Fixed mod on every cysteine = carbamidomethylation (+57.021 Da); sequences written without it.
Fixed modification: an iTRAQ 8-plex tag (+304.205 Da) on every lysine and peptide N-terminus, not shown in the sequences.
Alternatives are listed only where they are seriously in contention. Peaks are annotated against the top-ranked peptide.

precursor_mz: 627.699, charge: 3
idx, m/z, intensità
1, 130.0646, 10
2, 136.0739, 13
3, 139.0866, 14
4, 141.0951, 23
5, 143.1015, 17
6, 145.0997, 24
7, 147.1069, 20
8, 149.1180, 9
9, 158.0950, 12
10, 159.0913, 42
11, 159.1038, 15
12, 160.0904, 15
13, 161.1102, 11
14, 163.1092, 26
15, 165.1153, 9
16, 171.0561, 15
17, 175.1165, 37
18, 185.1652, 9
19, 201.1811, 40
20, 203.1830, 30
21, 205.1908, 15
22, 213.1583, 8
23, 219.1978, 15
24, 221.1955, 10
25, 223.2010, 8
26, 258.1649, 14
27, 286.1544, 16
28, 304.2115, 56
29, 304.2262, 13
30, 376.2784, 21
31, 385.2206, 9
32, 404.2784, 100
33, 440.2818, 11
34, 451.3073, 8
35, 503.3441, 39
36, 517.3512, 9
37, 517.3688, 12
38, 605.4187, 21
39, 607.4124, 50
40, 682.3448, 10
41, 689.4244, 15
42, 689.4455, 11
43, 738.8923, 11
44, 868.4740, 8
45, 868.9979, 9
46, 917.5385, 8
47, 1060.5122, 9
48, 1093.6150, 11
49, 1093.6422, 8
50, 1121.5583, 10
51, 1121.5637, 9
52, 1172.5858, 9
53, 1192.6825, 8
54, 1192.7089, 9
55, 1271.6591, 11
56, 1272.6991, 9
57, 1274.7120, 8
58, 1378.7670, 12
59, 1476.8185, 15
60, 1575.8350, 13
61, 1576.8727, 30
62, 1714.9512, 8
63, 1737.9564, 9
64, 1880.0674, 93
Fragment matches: 158.0950: y1-NH3+, 159.0913: W immonium, 175.1165: y1+, 304.2115: y2++, 376.2784: a1+, 385.2206: VWV internal, 404.2784: b1+, 503.3441: b2+, 607.4124: y2+, 689.4244: b3+, 917.5385: b5+, 1093.6150: y6+, 1192.6825: y7+, 1274.7120: b8+, 1378.7670: y8+
Suggested sequence: VVWVEEIDKR (low, 50%); VVWVEELDKR (low, 50%)
Measured neutral mass: 1880.075 Da

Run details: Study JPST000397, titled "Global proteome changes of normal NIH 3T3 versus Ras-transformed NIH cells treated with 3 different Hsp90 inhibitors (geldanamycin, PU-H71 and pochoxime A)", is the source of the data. Sample origin: Mus musculus. An isogenic pair of normal and Ras-transformed NIH-3T3 mouse fibroblasts was used to test how three chemically different Hsp90 inhibitors (geldanamycin, PU-H71, pochoxime A) change the proteome, and whether transformed cells are more sensitive. Cells were treated at IC25 doses or with DMSO for 24 h, and the eight conditions were multiplexed with iTRAQ 8-plex in three biological experiments, each fractionated before LC-MS/MS. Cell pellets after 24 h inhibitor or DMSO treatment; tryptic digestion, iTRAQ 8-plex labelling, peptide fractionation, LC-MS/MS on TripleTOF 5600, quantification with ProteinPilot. Experimental condition: material: cultured fibroblast cells; time: 24 h treatment; medium: DMEM with 10% fetal bovine serum; mixed in run: normal NIH-3T3 and Ras-transformed NIH-3T3 cells treated with vehicle (DMSO), geldanamycin, PU-H71 or pochoxime A. The protease used was trypsin. Which instrument? TripleTOF 5600.